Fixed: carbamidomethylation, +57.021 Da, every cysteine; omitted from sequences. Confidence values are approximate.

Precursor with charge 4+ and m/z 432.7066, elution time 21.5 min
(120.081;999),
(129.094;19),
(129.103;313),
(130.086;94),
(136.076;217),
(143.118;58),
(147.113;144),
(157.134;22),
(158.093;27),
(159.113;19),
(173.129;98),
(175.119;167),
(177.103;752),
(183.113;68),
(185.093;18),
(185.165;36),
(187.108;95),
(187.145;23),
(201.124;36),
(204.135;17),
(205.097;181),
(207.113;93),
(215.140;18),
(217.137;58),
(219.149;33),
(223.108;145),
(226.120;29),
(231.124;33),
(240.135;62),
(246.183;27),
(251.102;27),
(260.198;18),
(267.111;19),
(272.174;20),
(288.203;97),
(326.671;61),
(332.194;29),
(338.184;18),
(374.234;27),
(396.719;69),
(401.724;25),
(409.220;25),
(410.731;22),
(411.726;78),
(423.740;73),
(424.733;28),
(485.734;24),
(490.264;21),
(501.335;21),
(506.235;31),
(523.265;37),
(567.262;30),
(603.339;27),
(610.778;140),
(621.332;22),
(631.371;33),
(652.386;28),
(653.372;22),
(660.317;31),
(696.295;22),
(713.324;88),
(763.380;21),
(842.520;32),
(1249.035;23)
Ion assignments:
147.113  y1 +K
332.194  y3 +AN
713.324  y6 +HED
485.734  y8(2+) +EK
567.262  y9(2+) +Y
610.778  y10(2+) +S
660.317  y11(2+) +V
205.097  b2 +GF
129.103  y1-H2O
130.086  y1-NH3
696.295  y6-NH3
177.103  a2
159.113  internal VS-CO
187.108  internal VS
223.108  internal SY-CO
251.102  internal SY
267.111  internal HE
120.081  immonium F
136.076  immonium Y
Putative IDs:
- GFGFVSYEKHEDANK (prob. 99%)
Molecular formula: C78H110N20O25; Precursor mass error: +1.3 ppm; Matched intensity: 65%; Bond coverage: 8 of 14; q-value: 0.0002; Precursor neutral mass: 1726.797 Da; Residues whose order the peaks leave open: G1-F2, G3-F4, E8-K9, H10-D12, A13-N14

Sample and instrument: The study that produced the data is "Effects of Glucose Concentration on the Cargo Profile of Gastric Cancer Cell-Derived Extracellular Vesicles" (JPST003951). Species: Mus musculus. EVs isolated from conditioned media of GAN-KP cells; proteins analysed by LC-MS/MS on a Q Exactive and searched against SwissProt Mus musculus. Sample conditions: strain: GAN-KP gastric cancer cells; material: extracellular vesicles from conditioned medium. The protease used was trypsin. Recorded on Q Exactive.